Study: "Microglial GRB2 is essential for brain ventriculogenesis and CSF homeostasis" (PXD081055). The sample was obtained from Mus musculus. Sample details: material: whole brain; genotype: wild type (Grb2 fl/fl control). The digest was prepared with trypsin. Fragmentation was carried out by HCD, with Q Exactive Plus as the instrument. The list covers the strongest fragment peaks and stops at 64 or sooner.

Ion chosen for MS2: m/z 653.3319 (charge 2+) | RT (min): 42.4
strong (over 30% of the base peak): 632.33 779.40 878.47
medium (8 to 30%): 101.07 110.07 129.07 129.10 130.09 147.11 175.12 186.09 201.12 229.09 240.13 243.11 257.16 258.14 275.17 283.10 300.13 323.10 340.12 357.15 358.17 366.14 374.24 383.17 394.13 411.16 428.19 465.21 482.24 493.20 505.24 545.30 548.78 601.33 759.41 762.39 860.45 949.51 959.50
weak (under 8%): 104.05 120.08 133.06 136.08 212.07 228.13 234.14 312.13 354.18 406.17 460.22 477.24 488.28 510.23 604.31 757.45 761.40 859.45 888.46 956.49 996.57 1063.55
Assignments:
* 147.11 = y1
* 275.17 = y2
* 374.24 = y3
* 488.28 = y4
* 545.30 = y5
* 632.33 = y6
* 779.40 = y7
* 878.47 = y8
* 949.51 = y9
* 1063.55 = y10
* 129.07 = b2
* 243.11 = b3
* 357.15 = b4
* 428.19 = b5
* 129.10 = y1-H2O
* 130.09 = y1-NH3
* 257.16 = y2-H2O
* 258.14 = y2-NH3
* 761.40 = y7-H2O
* 860.45 = y8-H2O
* 340.12 = b4-NH3
* 411.16 = b5-NH3
* 510.23 = b6-NH3
* 101.07 = a2
* 186.09 = int(AN)
* 228.13 = int(VQ)
* 229.09 = int(NN)
* 300.13 = int(ANN)
* 358.17 = int(SGNV)
* 406.17 = int(FSGN)
* 120.08 = F immonium
ID: GANNAVFSGNVQK
Reliability: 0.99
Mods: none
Elemental formula: C55H88N18O19
Theoretical neutral mass: 1304.6473 Da
Precursor error: +1.5 ppm
Explained intensity: 64%
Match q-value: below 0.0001
From protein: BTB domain containing 8 (Btbd8, Q3TEG0)
Order taken from the database: G1-A2